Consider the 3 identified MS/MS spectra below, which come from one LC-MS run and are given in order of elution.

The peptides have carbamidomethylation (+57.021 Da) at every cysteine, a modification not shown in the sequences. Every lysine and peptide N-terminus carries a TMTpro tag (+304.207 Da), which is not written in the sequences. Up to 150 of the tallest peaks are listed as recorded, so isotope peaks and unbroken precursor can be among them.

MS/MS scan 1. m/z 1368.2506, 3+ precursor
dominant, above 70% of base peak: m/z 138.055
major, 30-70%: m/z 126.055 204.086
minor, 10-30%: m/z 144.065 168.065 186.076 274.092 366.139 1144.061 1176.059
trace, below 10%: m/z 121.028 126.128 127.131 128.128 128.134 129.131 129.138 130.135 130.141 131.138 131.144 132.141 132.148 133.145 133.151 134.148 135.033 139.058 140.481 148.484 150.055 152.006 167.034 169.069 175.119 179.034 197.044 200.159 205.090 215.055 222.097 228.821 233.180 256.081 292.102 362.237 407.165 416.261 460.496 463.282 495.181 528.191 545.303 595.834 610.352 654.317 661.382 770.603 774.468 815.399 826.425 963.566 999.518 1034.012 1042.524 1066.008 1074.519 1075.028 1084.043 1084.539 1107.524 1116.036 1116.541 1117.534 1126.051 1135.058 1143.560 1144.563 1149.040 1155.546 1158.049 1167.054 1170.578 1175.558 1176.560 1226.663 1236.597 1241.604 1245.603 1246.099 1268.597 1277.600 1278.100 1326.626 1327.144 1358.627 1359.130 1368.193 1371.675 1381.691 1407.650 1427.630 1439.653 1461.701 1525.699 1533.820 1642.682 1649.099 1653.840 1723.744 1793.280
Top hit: GTFTDCALAN[Glycan:HexNAc5Hex4NeuAc1]M[Oxidation]TEQIR
Estimated confidence: 90%
Also possible: none found
Formula: C158[13C]7H269N29[15N]2O84S2
Share of listed intensity explained: 70%
Precursor neutral mass: 4101.730 Da
Interpreted peaks: 126.13 = tag reporter | 127.13 = tag reporter | 128.13 = tag reporter | 128.13 = tag reporter | 129.13 = tag reporter | 129.14 = tag reporter | 130.14 = tag reporter | 130.14 = tag reporter | 131.14 = tag reporter | 131.14 = tag reporter | 132.14 = tag reporter | 132.15 = tag reporter | 133.15 = tag reporter | 133.15 = tag reporter | 134.15 = tag reporter | 138.06 = ox HexNAc fragment | 139.06 = ox HexNAc fragment 13C | 144.07 = ox HexNAc fragment | 168.07 = ox HexNAc-2H2O | 169.07 = ox HexNAc-2H2O 13C | 175.12 = y1 | 186.08 = ox HexNAc-H2O | 204.09 = ox HexNAc | 205.09 = ox HexNAc 13C | 274.09 = ox NeuAc-H2O | 292.10 = ox NeuAc | 366.14 = ox HexHexNAc | 416.26 = y3 | 463.28 = b2 | 528.19 = ox Hex2HexNAc | 545.30 = y4 | 610.35 = b3 | 826.43 = b5 | 1074.52 = y9-NH3 | 1170.58 = b8 | 1176.06 = Y1²⁺ | 1176.56 = Y1²⁺ 13C | 1241.60 = b9 | 1277.60 = Y2²⁺ | 1278.10 = Y2²⁺ 13C | 1358.63 = Y3²⁺ | 1359.13 = Y3²⁺ 13C | 1439.65 = Y4²⁺

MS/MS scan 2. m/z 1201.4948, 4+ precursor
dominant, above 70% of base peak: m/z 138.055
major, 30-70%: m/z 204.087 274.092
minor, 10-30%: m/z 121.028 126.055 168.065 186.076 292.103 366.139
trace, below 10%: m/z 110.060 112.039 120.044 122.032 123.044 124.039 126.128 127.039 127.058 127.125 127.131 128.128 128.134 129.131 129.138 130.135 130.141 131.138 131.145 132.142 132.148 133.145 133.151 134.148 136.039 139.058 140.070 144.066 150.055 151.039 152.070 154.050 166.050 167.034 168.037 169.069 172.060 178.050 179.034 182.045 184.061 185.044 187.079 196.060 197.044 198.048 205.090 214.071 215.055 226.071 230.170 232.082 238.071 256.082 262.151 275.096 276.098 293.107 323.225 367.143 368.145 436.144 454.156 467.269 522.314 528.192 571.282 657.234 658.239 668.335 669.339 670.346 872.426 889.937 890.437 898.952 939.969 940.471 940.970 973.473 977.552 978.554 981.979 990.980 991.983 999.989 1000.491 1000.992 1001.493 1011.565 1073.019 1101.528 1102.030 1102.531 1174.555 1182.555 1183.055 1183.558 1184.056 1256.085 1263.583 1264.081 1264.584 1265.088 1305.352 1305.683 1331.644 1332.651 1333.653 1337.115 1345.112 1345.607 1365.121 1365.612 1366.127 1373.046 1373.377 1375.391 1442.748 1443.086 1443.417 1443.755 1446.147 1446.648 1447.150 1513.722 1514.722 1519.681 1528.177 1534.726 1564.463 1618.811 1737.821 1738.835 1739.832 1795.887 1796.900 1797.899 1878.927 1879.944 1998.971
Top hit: FENQTGFPPPDSR carrying about 3007 Da of N-glycan of unsettled composition
Estimated confidence: 90%
Also possible: none found
Precursor neutral mass: 4801.950 Da
Interpreted peaks: 126.13 = tag reporter | 127.13 = tag reporter | 127.13 = tag reporter | 128.13 = tag reporter | 128.13 = tag reporter | 129.13 = tag reporter | 129.14 = tag reporter | 130.14 = tag reporter | 130.14 = tag reporter | 131.14 = tag reporter | 131.15 = tag reporter | 132.14 = tag reporter | 132.15 = tag reporter | 133.15 = tag reporter | 133.15 = tag reporter | 134.15 = tag reporter | 138.06 = ox HexNAc fragment | 139.06 = ox HexNAc fragment 13C | 144.07 = ox HexNAc fragment | 168.07 = ox HexNAc-2H2O | 169.07 = ox HexNAc-2H2O 13C | 186.08 = ox HexNAc-H2O | 187.08 = ox HexNAc-H2O 13C | 204.09 = ox HexNAc | 205.09 = ox HexNAc 13C | 262.15 = y2 | 274.09 = ox NeuAc-H2O | 275.10 = ox NeuAc-H2O 13C | 276.10 = ox NeuAc-H2O 13C2 | 292.10 = ox NeuAc | 293.11 = ox NeuAc 13C | 366.14 = ox HexHexNAc | 367.14 = ox HexHexNAc 13C | 368.15 = ox HexHexNAc 13C2 | 528.19 = ox Hex2HexNAc | 657.23 = ox HexHexNAcNeuAc | 658.24 = ox HexHexNAcNeuAc 13C | 668.34 = y6 | 669.34 = y6 13C | 670.35 = y6 13C2 | 999.99 = Y1²⁺ | 1000.49 = Y1²⁺ 13C | 1000.99 = Y1²⁺ 13C2 | 1001.49 = Y1²⁺ 13C3 | 1101.53 = y10 | 1102.53 = y10 13C | 1182.56 = Y3²⁺ | 1183.06 = Y3²⁺ 13C | 1183.56 = Y3²⁺ 13C2 | 1184.06 = Y3²⁺ 13C3 | 1263.58 = Y4²⁺ | 1264.08 = Y4²⁺ 13C | 1264.58 = Y4²⁺ 13C2 | 1265.09 = Y4²⁺ 13C3 | 1998.97 = Y1

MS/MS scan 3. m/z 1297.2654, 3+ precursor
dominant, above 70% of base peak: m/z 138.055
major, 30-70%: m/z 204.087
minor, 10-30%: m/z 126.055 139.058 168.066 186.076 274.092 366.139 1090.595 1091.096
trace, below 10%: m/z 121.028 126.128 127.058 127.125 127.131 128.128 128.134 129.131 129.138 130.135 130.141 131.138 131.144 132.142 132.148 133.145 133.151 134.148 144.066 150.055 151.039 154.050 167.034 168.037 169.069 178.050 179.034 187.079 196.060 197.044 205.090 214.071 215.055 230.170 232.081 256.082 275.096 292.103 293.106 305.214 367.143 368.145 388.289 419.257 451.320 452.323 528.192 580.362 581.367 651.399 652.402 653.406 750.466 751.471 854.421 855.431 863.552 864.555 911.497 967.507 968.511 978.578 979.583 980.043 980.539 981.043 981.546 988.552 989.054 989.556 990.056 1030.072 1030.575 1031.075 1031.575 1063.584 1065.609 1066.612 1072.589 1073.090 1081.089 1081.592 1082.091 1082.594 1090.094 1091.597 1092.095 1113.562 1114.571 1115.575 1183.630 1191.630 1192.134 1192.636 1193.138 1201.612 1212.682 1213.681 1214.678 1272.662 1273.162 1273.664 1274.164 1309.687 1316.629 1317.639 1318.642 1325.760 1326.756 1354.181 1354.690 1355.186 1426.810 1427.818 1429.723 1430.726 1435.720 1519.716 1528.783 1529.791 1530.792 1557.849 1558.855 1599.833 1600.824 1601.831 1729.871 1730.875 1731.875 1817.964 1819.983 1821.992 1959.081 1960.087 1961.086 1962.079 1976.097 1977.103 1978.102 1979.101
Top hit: N[Glycan:HexNAc4Hex5NeuAc1]MTLFSDLVAEK
Estimated confidence: 90%
Also possible: none found
Formula: C149[13C]14H267N21[15N]4O79S
Share of listed intensity explained: 77%
Precursor neutral mass: 3888.774 Da
Interpreted peaks: 126.13 = tag reporter | 127.13 = tag reporter | 127.13 = tag reporter | 128.13 = tag reporter | 128.13 = tag reporter | 129.13 = tag reporter | 129.14 = tag reporter | 130.14 = tag reporter | 130.14 = tag reporter | 131.14 = tag reporter | 131.14 = tag reporter | 132.14 = tag reporter | 132.15 = tag reporter | 133.15 = tag reporter | 133.15 = tag reporter | 134.15 = tag reporter | 138.06 = ox HexNAc fragment | 139.06 = ox HexNAc fragment 13C | 144.07 = ox HexNAc fragment | 168.07 = ox HexNAc-2H2O | 169.07 = ox HexNAc-2H2O 13C | 186.08 = ox HexNAc-H2O | 187.08 = ox HexNAc-H2O 13C | 204.09 = ox HexNAc | 205.09 = ox HexNAc 13C | 274.09 = ox NeuAc-H2O | 275.10 = ox NeuAc-H2O 13C | 292.10 = ox NeuAc | 293.11 = ox NeuAc 13C | 305.21 = intact tag | 366.14 = ox HexHexNAc | 367.14 = ox HexHexNAc 13C | 368.15 = ox HexHexNAc 13C2 | 451.32 = y1 | 452.32 = y1 13C | 528.19 = ox Hex2HexNAc | 580.36 = y2 | 581.37 = y2 13C | 651.40 = y3 | 652.40 = y3 13C | 653.41 = y3 13C2 | 750.47 = y4 | 751.47 = y4 13C | 863.55 = y5 | 864.56 = y5 13C | 988.55 = Y0²⁺ | 989.05 = Y0²⁺ 13C | 989.56 = Y0²⁺ 13C2 | 990.06 = Y0²⁺ 13C3 | 1065.61 = y7 | 1066.61 = y7 13C | 1090.09 = Y1²⁺ | 1090.60 = Y1²⁺ 13C | 1091.10 = Y1²⁺ 13C2 | 1091.60 = Y1²⁺ 13C3 | 1191.63 = Y2²⁺ | 1212.68 = y8 | 1213.68 = y8 13C | 1214.68 = y8 13C2 | 1976.10 = Y0 | 1977.10 = Y0 13C | 1978.10 = Y0 13C2 | 1979.10 = Y0 13C3

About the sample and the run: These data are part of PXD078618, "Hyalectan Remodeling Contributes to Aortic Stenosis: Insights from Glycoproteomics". Taxon: Homo sapiens. Conditions of this sample: material: aortic valve leaflet; extract: guanidine HCl extract, glycopeptide enriched (HILIC-Z); multiplexed groups: control valve, noncalcified and calcified regions of diseased valve, pooled reference. Digestion of the proteins employed trypsin. Fragment spectra were generated by HCD and measured on Orbitrap Ascend.